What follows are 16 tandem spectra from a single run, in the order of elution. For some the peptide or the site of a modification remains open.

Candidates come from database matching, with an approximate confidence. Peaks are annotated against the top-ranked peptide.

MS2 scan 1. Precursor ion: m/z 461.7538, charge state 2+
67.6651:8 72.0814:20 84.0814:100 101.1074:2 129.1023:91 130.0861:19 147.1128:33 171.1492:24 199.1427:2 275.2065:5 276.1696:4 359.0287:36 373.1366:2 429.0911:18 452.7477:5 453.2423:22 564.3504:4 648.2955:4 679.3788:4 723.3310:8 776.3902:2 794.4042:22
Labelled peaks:
ion	m/z
y(1)	147.1128
y(2)	275.2065
y(5)	564.3504
y(6)	679.3788
y(7)	794.4042
b(6)	648.2955
b(7)	776.3902
y(1)-H2O	129.1023
y(1)-NH3	130.0861
a(1)	101.1074
prec-H2O++	452.7477
prec-NH3++	453.2423
internal DDAA	373.1366
imm(K-NH3)	84.0814
Likeliest peptide: KDDAAFKK
Confidence in the match: 0.99
Calculated mass: 921.4920 Da | Precursor error: +1.2 ppm

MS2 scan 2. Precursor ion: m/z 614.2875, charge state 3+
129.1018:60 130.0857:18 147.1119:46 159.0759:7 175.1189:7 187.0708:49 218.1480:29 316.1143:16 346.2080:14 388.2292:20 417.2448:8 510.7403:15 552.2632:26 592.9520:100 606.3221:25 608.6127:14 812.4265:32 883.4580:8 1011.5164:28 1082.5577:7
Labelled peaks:
ion	m/z
y(1)	147.1119
y(3)	346.2080
y(4)	417.2448
y(15)+++	552.2632
b(2)	187.0708
b(3)	316.1143
b(9)++	510.7403
y(1)-H2O	129.1018
y(1)-NH3	130.0857
a(2)	159.0759
prec-CH4SO+++	592.9520
prec-NH3+++	608.6127
Likeliest peptide: ADEAYRKADDAM[Oxidation]AAAQK
Confidence in the match: 0.90
Calculated mass: 1839.8421 Da | Precursor error: -0.8 ppm

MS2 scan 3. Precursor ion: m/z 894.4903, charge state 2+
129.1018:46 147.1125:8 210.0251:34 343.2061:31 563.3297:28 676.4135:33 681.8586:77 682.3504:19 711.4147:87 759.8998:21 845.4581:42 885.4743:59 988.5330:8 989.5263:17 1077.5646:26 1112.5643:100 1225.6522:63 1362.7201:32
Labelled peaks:
ion	m/z
y(3)	343.2061
y(7)	711.4147
y(11)	1112.5643
y(12)	1225.6522
y(13)	1362.7201
y(13)++	681.8586
y(15)++	759.8998
b(6)	563.3297
b(7)	676.4135
b(11)	1077.5646
prec-H2O++	885.4743
Likeliest peptide: LGVGVHLGQTDGPLTPAR
Confidence in the match: 0.90
Calculated mass: 1786.9690 Da | Precursor error: -1.6 ppm

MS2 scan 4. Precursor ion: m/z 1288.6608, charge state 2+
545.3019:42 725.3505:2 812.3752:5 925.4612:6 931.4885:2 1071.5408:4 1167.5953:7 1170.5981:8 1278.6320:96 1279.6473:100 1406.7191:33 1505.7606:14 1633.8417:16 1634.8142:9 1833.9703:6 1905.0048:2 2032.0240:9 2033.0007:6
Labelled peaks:
ion	m/z
y(5)	545.3019
y(9)	931.4885
y(12)	1278.6320
y(13)	1406.7191
y(15)	1633.8417
y(17)	1833.9703
y(18)	1905.0048
y(23)++	1167.5953
b(11)	1071.5408
b(12)	1170.5981
b(20)	2032.0240
b(8)-H2O	725.3505
b(9)-H2O	812.3752
b(10)-H2O	925.4612
prec-H2O++	1279.6473
Likeliest peptide: ELGSGVEASIQVKPSYGLTDGEIAR
Confidence in the match: 0.90
Calculated mass: 2575.3130 Da | Precursor error: -2.3 ppm

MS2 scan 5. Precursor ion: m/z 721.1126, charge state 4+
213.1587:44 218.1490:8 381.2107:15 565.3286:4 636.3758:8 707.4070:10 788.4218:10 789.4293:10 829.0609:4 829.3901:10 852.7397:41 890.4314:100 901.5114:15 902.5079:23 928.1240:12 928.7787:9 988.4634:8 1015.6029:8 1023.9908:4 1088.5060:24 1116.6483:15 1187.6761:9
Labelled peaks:
ion	m/z
y(2)	218.1490
y(3)	381.2107
y(5)	565.3286
y(6)	636.3758
y(7)	707.4070
y(23)+++	829.0609
y(24)+++	852.7397
y(25)+++	890.4314
y(26)+++	928.1240
b(2)	213.1587
b(18)++	988.4634
b(19)++	1023.9908
y(23)+++ 13C	829.3901
Likeliest peptide: VLLAEAYREAEETRGDGDAQAAAIYAK
Confidence in the match: 0.90
Calculated mass: 2880.4254 Da | Precursor error: -1.4 ppm

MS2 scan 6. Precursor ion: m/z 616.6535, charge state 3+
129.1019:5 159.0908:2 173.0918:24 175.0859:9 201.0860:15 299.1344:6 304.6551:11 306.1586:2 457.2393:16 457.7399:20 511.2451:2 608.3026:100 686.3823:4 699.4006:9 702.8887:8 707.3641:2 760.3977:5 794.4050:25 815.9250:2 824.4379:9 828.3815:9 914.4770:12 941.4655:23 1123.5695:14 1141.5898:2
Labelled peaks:
ion	m/z
y(4)	511.2451
y(5)	608.3026
y(5)++	304.6551
y(6)	707.3641
y(7)	794.4050
y(12)++	702.8887
y(13)++	760.3977
y(14)++	824.4379
b(2)	201.0860
b(7)	828.3815
b(8)	941.4655
b(10)	1141.5898
y(1)-H2O	129.1019
y(14)-NH3++	815.9250
b(10)-H2O	1123.5695
a(2)	173.0918
internal PSN	299.1344
Likeliest peptide: AEQDLRDLLSVPSNYK
Confidence in the match: 0.99
Calculated mass: 1846.9425 Da | Precursor error: -2.1 ppm

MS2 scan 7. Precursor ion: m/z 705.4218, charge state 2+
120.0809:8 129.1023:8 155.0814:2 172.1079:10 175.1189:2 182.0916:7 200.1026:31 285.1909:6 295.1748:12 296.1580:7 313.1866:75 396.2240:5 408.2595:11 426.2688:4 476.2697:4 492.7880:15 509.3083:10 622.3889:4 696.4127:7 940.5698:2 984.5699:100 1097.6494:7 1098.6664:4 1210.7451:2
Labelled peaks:
ion	m/z
y(4)	476.2697
y(10)	984.5699
y(10)++	492.7880
y(11)	1097.6494
y(12)	1210.7451
b(2)	200.1026
b(3)	313.1866
b(4)	426.2688
y(1)-H2O	129.1023
b(2)-H2O	182.0916
b(3)-H2O	295.1748
b(3)-NH3	296.1580
b(4)-H2O	408.2595
a(2)	172.1079
a(3)	285.1909
prec-H2O++	696.4127
internal PG	155.0814
internal PGGAL	396.2240
internal PGGALI	509.3083
Likeliest peptide: QALLPGGALILSEK
Confidence in the match: 0.90
Calculated mass: 1408.8290 Da | Precursor error: +0.1 ppm

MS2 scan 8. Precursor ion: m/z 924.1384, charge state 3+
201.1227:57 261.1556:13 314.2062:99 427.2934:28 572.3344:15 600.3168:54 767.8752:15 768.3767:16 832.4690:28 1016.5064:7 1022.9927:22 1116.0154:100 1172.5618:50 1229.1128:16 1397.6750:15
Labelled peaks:
ion	m/z
y(2)	261.1556
y(5)	572.3344
y(17)++	1022.9927
y(19)++	1116.0154
y(20)++	1172.5618
y(21)++	1229.1128
b(2)	201.1227
b(3)	314.2062
b(4)	427.2934
Likeliest peptide: SLLLLGEGHC[Carbamidomethyl]FRDQVLEAC[Carbamidomethyl]PTLNK
Confidence in the match: 0.45
Other possibilities: SLLLLGEGHC[Carbamidomethyl]FRDQVLEAC[Carbamidomethyl]PTINK (0.45)

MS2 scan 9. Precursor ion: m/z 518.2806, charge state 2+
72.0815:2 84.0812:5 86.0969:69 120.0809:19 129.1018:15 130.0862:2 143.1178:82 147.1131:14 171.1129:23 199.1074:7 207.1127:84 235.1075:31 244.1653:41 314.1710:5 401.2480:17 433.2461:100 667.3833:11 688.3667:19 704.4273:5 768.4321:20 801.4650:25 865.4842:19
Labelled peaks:
ion	m/z
y(1)	147.1131
y(2)	244.1653
y(6)	688.3667
y(7)	801.4650
b(2)	235.1075
y(1)-H2O	129.1018
y(1)-NH3	130.0862
a(2)	207.1127
internal IAE	314.1710
imm(K-NH3)	84.0812
imm(L/I)	86.0969
imm(F)	120.0809
Likeliest peptide: SFIAELMPK
Confidence in the match: 0.98
Calculated mass: 1034.5471 Da | Precursor error: -0.4 ppm

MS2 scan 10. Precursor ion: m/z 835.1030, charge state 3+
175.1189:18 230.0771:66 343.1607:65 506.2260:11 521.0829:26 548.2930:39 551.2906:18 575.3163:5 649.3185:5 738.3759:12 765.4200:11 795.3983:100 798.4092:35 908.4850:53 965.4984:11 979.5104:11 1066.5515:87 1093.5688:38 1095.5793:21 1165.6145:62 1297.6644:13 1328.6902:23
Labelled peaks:
ion	m/z
y(1)	175.1189
y(5)	575.3163
y(6)	738.3759
y(7)	795.3983
y(8)	908.4850
y(9)	979.5104
y(10)	1093.5688
b(10)	1095.5793
b(10)++	548.2930
b(12)	1297.6644
b(15)++	798.4092
Likeliest peptide: AIITREPENAMALNALGYTLADR
Confidence in the match: 0.90
Calculated mass: 2502.2901 Da | Precursor error: -1.2 ppm

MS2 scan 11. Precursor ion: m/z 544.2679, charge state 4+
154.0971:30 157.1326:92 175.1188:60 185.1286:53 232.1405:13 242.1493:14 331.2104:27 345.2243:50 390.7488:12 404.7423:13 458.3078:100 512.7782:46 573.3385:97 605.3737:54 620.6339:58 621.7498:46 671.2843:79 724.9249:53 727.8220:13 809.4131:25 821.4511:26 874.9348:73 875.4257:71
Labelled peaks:
ion	m/z
y(1)	175.1188
y(2)	232.1405
y(3)	345.2243
y(4)	458.3078
y(5)	573.3385
b(11)++	621.7498
b(12)++	671.2843
b(13)++	727.8220
internal AL-CO	157.1326
internal AL	185.1286
internal GAL	242.1493
Likeliest peptide: MDHC[Carbamidomethyl]DGALREGVLFDLLGR
Confidence in the match: 0.90
Calculated mass: 2173.0408 Da | Precursor error: +0.8 ppm

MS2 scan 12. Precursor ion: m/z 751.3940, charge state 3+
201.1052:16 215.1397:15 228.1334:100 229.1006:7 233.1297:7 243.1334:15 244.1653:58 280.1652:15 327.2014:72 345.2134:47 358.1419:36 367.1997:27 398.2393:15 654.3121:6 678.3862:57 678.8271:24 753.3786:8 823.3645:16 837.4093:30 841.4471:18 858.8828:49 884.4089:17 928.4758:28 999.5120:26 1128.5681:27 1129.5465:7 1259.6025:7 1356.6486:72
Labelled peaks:
ion	m/z
y(2)	244.1653
y(3)	345.2134
y(6)	678.3862
y(7)	841.4471
y(8)	928.4758
y(9)	999.5120
y(10)	1128.5681
y(11)	1259.6025
y(12)	1356.6486
y(12)++	678.8271
b(2)	228.1334
b(3)	327.2014
b(4)	398.2393
internal PM-CO	201.1052
internal IT	215.1397
internal PM	229.1006
internal PME	358.1419
Likeliest peptide: LNVAPSISLPMEASYGYITPK picked at isotope +1
Confidence in the match: 0.90
Calculated mass: 2250.1606 Da

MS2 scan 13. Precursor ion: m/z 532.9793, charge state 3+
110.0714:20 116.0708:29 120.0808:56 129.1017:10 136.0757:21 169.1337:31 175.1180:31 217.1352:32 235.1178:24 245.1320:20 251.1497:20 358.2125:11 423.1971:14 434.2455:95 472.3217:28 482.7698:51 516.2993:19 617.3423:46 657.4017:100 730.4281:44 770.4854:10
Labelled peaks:
ion	m/z
y(1)	175.1180
y(4)	472.3217
y(6)	657.4017
y(7)	770.4854
b(2)	245.1320
b(3)	358.2125
a(2)	217.1352
Likeliest peptide: LMLLGGGNALGQALIR
Confidence in the match: 0.90
Calculated mass: 1595.9181 Da | Precursor error: -1.3 ppm

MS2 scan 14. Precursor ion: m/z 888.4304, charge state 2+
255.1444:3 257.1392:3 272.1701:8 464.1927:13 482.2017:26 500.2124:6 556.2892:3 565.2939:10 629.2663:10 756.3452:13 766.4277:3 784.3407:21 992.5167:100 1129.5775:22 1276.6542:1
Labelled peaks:
ion	m/z
y(2)	272.1701
y(6)	766.4277
y(8)	992.5167
y(9)	1129.5775
y(9)++	565.2939
y(10)	1276.6542
b(4)	500.2124
b(6)	784.3407
y(2)-NH3	255.1444
y(9)-H2O++	556.2892
b(4)-H2O	482.2017
b(5)-H2O	629.2663
a(6)	756.3452
Likeliest peptide: [Gln->pyro-Glu]-QWTTFHPEFAYLPR
Confidence in the match: 0.90
Calculated mass: 1774.8467 Da | Precursor error: -0.3 ppm

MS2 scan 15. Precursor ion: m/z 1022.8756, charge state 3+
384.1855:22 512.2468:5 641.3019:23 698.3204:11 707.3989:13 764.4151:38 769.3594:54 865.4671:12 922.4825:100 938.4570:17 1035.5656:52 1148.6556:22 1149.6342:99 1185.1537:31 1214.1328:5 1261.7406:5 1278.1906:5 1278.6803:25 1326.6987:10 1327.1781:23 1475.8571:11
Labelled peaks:
ion	m/z
y(7)	707.3989
y(8)	764.4151
y(9)	865.4671
y(10)	922.4825
y(11)	1035.5656
y(12)	1148.6556
y(13)	1261.7406
y(15)	1475.8571
y(23)++	1149.6342
y(24)++	1185.1537
y(25)++	1278.1906
b(5)	384.1855
b(6)	512.2468
b(7)	698.3204
b(8)	769.3594
internal PTGQWA	641.3019
Likeliest peptide: GAPTGQWAPQDLLAGQDVLLLGTGPGVAAHR
Confidence in the match: 0.90
Calculated mass: 3065.6047 Da | Precursor error: +0.1 ppm

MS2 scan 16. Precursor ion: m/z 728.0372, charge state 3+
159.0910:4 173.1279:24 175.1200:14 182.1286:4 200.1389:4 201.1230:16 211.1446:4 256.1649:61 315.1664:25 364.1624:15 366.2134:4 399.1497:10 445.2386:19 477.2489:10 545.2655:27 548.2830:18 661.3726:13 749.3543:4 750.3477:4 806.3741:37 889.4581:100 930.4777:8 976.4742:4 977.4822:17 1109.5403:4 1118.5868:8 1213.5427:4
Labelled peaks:
ion	m/z
y(3)	364.1624
y(4)	477.2489
y(5)	548.2830
y(6)	661.3726
y(8)	889.4581
y(8)++	445.2386
y(11)	1118.5868
b(3)	256.1649
Likeliest peptide: AAILGAESFGFGTAPMIALGC[Carbamidomethyl]K
Confidence in the match: 0.90
Calculated mass: 2181.0962 Da | Precursor error: -3.0 ppm

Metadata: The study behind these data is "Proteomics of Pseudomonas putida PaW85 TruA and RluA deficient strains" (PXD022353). Species of origin: Pseudomonas putida KT2440. The protein sample was treated with trypsin for digestion. The instrument in this experiment was LTQ Orbitrap XL.